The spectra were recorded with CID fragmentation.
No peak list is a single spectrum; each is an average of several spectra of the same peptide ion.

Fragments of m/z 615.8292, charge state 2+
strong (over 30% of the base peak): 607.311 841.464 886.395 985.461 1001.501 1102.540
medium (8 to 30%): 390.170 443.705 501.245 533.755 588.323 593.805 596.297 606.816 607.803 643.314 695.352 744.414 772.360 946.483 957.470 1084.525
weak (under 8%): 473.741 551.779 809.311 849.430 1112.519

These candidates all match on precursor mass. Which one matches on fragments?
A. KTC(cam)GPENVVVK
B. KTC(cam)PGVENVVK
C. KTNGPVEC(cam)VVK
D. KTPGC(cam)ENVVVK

Answer: B, KTC(cam)PGVENVVK.

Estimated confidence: high
Annotation: b3+ 390.170 | b8++ 443.705 | y9++ 501.245 | b10-H2O++ 533.755 | y10++ 551.779 | y5+ 588.323 | internal PGVENV 596.297 | precursor-H2O++ 606.816 | precursor-NH3++ 607.311 | precursor-NH3++ iso1 607.803 | b6+ 643.314 | y7+ 744.414 | b7+ 772.360 | y8+ 841.464 | b8+ 886.395 | a9+ 957.470 | b9+ 985.461 | y9+ 1001.501 | b10+ 1084.525 | y10+ 1102.540